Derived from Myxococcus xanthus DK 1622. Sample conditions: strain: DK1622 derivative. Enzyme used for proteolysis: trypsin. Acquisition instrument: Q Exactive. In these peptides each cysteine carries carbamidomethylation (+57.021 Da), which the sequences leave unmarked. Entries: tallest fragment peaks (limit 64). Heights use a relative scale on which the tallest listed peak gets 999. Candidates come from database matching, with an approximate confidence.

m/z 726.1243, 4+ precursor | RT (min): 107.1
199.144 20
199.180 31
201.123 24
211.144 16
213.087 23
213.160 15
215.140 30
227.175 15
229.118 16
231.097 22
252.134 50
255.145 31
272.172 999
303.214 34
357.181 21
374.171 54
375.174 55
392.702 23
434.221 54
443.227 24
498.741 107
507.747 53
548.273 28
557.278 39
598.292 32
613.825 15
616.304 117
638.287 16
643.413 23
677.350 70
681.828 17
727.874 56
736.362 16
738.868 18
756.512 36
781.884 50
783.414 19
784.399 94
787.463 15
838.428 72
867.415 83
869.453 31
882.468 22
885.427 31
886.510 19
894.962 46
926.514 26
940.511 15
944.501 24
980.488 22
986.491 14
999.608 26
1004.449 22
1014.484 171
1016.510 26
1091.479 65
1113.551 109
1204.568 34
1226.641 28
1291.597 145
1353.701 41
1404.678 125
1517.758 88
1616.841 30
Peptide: RVSEGSPATEVILSLSTYYSAFRDPR
Posterior probability: 90%
Modifications: none | Formula: C128H201N35O42 | Calculated monoisotopic mass: 2900.4668 Da | Cleavages seen: 10 of 25 | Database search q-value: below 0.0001 | Observed mass: 2900.468 Da | Order not fixed by the main ion series: R1-S6, S14-L15, S16-D24, P25-R26
Interpreted peaks:
int. IL-CO 199.180
int. LS 201.123
int. DP 213.087
int. VI 213.160
int. IL 227.175
int. EV 229.118
int. TE 231.097
y2-NH3 255.145
y2 272.172
b7²⁺ 357.181
b8²⁺ 392.702
b9-H2O²⁺ 434.221
b9²⁺ 443.227
b10-H2O²⁺ 498.741
b10²⁺ 507.747
b11-H2O²⁺ 548.273
b11²⁺ 557.278
b6-H2O 598.292
b12²⁺ 613.825
b6 616.304
y11²⁺ 681.828
y13²⁺ 781.884
b8 784.399
y14²⁺ 838.428
b9 885.427
y15²⁺ 894.962
y16²⁺ 944.501
a10 986.491
b10 1014.484
b11 1113.551
b12 1226.641